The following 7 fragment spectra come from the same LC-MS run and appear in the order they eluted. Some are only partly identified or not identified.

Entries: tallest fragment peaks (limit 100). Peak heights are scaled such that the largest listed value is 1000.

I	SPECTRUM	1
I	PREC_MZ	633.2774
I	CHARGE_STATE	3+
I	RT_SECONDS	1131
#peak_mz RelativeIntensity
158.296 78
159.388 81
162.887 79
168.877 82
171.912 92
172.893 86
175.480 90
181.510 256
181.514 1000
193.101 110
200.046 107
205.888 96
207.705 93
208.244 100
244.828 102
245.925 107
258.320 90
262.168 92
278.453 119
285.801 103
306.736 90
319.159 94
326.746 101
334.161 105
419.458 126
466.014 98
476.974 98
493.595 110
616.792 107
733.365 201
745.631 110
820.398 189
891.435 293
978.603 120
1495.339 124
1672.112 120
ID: YSQHTETC(+57.02)ASC(+57.02)QQGLK (confidence 60%)
Peak labels: y6 at 733.365; y7 at 820.398; y8 at 891.435

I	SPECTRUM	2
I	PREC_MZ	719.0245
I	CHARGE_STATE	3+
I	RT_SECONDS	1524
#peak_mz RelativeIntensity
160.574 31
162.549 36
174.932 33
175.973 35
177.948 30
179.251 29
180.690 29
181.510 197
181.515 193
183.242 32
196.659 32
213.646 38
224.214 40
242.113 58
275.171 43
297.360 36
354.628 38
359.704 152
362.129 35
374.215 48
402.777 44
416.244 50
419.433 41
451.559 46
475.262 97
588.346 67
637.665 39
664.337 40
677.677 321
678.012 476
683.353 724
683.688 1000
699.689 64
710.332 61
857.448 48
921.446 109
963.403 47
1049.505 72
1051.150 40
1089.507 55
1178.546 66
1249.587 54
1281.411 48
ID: no confident match

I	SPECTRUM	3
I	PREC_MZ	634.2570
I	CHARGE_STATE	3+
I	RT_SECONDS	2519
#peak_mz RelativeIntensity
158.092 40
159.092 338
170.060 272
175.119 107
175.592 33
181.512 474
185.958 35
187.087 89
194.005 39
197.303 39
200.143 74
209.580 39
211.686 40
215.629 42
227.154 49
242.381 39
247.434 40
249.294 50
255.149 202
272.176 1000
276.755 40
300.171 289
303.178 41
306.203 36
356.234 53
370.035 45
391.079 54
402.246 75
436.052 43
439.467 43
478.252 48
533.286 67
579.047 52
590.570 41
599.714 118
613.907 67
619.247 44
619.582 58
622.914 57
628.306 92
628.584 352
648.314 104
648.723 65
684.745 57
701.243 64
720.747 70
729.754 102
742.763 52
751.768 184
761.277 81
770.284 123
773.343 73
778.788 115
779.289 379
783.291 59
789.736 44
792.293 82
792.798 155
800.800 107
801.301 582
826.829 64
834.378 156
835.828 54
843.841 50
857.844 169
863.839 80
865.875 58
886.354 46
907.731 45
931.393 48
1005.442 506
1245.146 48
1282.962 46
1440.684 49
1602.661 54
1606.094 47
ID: no confident match

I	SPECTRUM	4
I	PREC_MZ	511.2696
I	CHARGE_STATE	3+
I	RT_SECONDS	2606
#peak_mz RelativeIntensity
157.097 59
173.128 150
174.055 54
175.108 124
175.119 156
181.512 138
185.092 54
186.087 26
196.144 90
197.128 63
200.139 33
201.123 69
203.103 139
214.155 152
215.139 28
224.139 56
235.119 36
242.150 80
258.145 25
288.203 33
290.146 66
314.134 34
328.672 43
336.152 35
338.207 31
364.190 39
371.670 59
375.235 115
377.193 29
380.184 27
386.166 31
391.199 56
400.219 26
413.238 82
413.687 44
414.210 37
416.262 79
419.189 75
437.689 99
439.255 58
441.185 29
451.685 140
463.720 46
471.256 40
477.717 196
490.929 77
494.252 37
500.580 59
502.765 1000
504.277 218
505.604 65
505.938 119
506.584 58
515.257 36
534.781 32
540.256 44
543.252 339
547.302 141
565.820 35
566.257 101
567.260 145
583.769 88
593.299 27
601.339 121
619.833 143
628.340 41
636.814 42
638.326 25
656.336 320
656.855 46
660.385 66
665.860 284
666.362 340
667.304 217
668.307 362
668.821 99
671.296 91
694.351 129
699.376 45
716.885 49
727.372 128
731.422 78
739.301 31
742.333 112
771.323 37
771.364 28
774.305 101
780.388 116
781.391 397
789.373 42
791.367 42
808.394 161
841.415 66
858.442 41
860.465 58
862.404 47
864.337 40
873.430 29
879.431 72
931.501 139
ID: none found

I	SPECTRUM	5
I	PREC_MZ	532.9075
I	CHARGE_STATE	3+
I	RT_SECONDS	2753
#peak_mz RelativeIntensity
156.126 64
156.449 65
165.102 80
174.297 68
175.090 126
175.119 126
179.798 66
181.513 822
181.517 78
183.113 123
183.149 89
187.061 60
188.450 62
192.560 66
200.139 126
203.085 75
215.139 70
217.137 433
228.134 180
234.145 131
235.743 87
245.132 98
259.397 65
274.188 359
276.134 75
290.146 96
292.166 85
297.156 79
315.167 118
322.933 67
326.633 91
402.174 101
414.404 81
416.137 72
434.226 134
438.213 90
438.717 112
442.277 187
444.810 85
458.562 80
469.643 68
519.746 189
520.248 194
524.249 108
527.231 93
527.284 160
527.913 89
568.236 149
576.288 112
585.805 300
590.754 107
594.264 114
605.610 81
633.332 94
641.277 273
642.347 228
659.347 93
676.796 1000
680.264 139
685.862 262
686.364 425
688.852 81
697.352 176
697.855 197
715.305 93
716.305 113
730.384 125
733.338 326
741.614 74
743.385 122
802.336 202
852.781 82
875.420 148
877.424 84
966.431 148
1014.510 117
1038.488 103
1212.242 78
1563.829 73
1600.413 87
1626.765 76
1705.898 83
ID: MLATAC(+57.02)WMDDARR (confidence 90%)
Peak labels: y1 at 175.119; y9^2 at 590.754; y10^2 at 641.277; y11^2 at 676.796; y12^2 at 733.338; b2 at 245.132; a2 at 217.137; prec-17^3 at 527.231
Probable second peptide in the scan: LNSLGVFHAGVNDVR, 3+, precursor 533.29. Ions: b2 at 228.134; y2 at 274.188; b3 at 315.167; y6 at 659.347; y7 at 730.384; y9 at 1014.510

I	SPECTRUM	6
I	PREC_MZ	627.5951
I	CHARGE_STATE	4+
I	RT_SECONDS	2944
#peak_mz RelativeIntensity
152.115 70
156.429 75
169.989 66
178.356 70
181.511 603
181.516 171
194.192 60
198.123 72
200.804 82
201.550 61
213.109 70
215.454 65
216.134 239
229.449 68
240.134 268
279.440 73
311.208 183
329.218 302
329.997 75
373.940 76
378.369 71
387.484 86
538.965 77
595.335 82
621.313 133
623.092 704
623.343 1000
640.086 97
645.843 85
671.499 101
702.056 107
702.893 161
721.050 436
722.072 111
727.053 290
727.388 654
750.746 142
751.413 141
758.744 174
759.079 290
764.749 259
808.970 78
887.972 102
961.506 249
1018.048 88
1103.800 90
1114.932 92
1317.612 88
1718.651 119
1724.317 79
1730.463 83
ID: unknown

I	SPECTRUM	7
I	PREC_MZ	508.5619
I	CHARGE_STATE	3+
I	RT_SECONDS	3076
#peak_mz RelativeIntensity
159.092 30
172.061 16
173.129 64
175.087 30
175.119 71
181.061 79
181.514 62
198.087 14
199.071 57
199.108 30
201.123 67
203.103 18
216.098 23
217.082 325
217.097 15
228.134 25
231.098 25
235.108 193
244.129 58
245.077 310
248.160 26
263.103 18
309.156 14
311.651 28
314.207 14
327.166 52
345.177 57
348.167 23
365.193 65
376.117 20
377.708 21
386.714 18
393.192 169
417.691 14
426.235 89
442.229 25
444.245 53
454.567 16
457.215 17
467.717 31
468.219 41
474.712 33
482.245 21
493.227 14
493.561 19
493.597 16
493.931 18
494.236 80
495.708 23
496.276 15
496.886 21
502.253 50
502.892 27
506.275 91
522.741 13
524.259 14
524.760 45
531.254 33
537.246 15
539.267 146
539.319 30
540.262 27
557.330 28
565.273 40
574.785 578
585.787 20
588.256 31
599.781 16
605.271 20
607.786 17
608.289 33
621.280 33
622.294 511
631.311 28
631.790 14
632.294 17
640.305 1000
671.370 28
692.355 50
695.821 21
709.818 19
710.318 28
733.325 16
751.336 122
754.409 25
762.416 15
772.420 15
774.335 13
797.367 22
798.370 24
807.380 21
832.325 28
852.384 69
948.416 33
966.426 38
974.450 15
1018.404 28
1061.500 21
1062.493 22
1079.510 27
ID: DEMANRDWLSMR (confidence 99%)
Peak labels: y1 at 175.119; y3 at 393.192; y4 at 506.275; y5 at 692.355; y6 at 807.380; y7^2 at 482.245; y8^2 at 539.267; y9^2 at 574.785; y10^2 at 640.305; b2 at 245.077; b3 at 376.117; b7 at 832.325; b8 at 1018.404; y10-17^2 at 631.790; y11-18^2 at 695.821; a2 at 217.082; prec-17^3 at 502.892; internal LS-28 at 173.129; internal LS at 201.123; internal ANRD at 457.215; imm. W at 159.092; y10-17^2 13C at 632.294

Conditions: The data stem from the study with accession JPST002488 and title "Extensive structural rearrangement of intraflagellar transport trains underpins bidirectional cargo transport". Sample from Chlamydomonas reinhardtii. Sample details: strain: CC-4422 (dhc1b-3, mt+); genotype: dhc1b-3 temperature-sensitive dynein-2 heavy chain mutant; material: cilia; treatment: 34 °C for 10 hours, in situ DSSO cross-linking; medium: Tris-acetate-phosphate (TAP); extract: DSSO cross-linked peptides, size exclusion chromatography fraction; fraction: SEC B12. Digestion of the proteins employed trypsin. Measured on Orbitrap Eclipse.